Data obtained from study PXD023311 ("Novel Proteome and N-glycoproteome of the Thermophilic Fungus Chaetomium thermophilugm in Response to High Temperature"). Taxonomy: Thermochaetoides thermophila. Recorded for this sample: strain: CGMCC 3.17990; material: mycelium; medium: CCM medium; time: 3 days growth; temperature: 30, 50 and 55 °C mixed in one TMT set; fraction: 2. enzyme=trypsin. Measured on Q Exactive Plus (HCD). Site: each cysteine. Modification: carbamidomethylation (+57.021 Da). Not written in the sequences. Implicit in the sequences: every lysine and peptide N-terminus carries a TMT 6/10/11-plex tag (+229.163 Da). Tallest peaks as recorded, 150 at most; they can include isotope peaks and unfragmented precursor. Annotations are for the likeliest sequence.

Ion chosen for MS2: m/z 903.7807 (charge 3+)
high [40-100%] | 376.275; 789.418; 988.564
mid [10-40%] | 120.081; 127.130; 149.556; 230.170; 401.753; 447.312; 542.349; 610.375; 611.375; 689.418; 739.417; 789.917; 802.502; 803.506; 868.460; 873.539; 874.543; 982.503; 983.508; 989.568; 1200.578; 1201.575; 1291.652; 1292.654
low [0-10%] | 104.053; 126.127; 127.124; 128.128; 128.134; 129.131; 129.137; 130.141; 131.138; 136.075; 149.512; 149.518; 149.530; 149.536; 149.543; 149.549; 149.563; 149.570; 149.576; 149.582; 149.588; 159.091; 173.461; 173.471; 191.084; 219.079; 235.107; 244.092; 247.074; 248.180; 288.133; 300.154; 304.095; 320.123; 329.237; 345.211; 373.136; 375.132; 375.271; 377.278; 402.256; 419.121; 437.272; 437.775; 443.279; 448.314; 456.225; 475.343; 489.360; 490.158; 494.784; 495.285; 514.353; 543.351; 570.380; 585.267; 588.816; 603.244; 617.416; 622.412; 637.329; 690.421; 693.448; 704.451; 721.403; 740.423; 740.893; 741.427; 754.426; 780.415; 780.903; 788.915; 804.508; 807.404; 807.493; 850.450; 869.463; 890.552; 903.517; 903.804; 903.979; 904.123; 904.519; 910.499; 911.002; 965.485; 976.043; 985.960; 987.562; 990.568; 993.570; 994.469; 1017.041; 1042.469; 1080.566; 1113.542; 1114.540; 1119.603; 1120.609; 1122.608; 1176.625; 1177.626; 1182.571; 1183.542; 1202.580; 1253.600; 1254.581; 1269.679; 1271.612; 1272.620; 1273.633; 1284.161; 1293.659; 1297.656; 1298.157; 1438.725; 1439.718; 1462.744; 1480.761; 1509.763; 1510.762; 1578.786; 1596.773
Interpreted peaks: 376.275 [y1 +K]; 447.312 [y2 +A]; 610.375 [y3 +Y]; 739.417 [y4 +E]; 868.460 [y5 +E]; 982.503 [y6 +N]; 1113.542 [y7 +M]; 1200.578 [y8 +S]; 1271.612 [y9 +A]; 329.237 [b1 +V]; 443.279 [b2 +N]; 542.349 [b3 +V]; 689.418 [b4 +F]; 802.502 [b5 +L]; 873.539 [b6 +A]; 988.564 [b7 +D]; 1119.603 [b8 +M]; 1176.625 [b9 +G]; 1291.652 [b10 +D]; 1438.725 [b11 +F]; 1509.763 [b12 +A]; 721.403 [y4-H2O]; 850.450 [y5-H2O]; 965.485 [y6-NH3]; 1182.571 [y8-H2O]; 1183.542 [y8-NH3]; 1253.600 [y9-H2O]; 1254.581 [y9-NH3]; 1578.786 [b13-H2O]; 514.353 [a3]; 191.084 [SM-CO internal]; 219.079 [SM internal]; 235.107 [YA internal]; 244.092 [NE internal]; 247.074 [DM internal]; 300.154 [LAD internal]; 304.095 [DMG internal]; 320.123 [GDF internal]; 373.136 [NEE internal]; 375.132 [MNE internal]; 419.121 [DMGD internal]; 104.053 [imm(M)]; 120.081 [imm(F)]; 136.075 [imm(Y)]; 230.170 [whole tag]; 126.127 [reporter ion]; 127.124 [reporter ion]; 127.130 [reporter ion]; 128.128 [reporter ion]; 128.134 [reporter ion]; 129.131 [reporter ion]; 129.137 [reporter ion]; 130.141 [reporter ion]; 131.138 [reporter ion]; 377.278 [y1 iso1]; 448.314 [y2 iso1]; 543.351 [b3 iso1]; 611.375 [y3 iso1]; 690.421 [b4 iso1]; 740.423 [y4 iso1]; 741.427 [y4 iso2]; 803.506 [b5 iso1]; 804.508 [b5 iso2]; 869.463 [y5 iso1]; 874.543 [b6 iso1]; 983.508 [y6 iso1]; 989.568 [b7 iso1]; 990.568 [b7 iso2]; 1114.540 [y7 iso1]; 1120.609 [b8 iso1]; 1177.626 [b9 iso1]; 1201.575 [y8 iso1]; 1202.580 [y8 iso2]; 1272.620 [y9 iso1]; 1273.633 [y9 iso2]; 1292.654 [b10 iso1]; 1293.659 [b10 iso2]; 1439.718 [b11 iso1]
Peptide: VNVFLADMGDFASMNEEYAK
Probability correct: 99%
Chemical formula: C115[13C]8H187N25[15N]2O37S2 | Monoisotopic mass: 2708.3232 Da | Precursor error: -1.1 ppm | Intensity explained: 68% | Bond coverage: 19 of 19 | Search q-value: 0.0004 | Taxon: Chaetomium thermophilum | Residues the ladder does not order: none